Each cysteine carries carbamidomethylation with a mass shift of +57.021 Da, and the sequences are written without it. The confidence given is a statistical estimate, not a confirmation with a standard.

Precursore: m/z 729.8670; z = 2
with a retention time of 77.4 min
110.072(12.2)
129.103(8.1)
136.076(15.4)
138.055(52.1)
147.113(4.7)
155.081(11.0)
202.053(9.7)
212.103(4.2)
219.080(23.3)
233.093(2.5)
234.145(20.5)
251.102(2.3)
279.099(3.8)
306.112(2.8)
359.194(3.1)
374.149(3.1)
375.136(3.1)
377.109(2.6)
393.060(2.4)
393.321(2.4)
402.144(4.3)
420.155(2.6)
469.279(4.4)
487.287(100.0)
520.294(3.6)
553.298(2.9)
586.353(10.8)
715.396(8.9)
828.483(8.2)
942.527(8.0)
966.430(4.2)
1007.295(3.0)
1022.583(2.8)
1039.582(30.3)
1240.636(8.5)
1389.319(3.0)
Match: AM(+15.99)SNPNLEVPGVSK (high)
Modified residues: oxidation on M2
Elemental formula: C61H103N17O22S
Theoretical neutral mass: 1457.7184 Da
Share of listed intensity explained: 66%
Ion assignments:
| m/z | ion |
|---|---|
| 129.103 | y1-H2O |
| 147.113 | y1 |
| 155.081 | b2-CH4SO |
| 212.103 | NP internal |
| 219.080 | b2 |
| 234.145 | y2 |
| 306.112 | b3 |
| 402.144 | b4-H2O |
| 420.155 | b4 |
| 469.279 | y5-H2O |
| 487.287 | y5 |
| 520.294 | y10++ |
| 553.298 | PNLEV internal |
| 586.353 | y6 |
| 715.396 | y7 |
| 828.483 | y8 |
| 942.527 | y9 |
| 1039.582 | y10 |

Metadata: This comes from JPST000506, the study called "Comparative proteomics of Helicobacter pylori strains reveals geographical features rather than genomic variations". Experimental condition: organism: Helicobacter pylori. Protein cleavage by trypsin.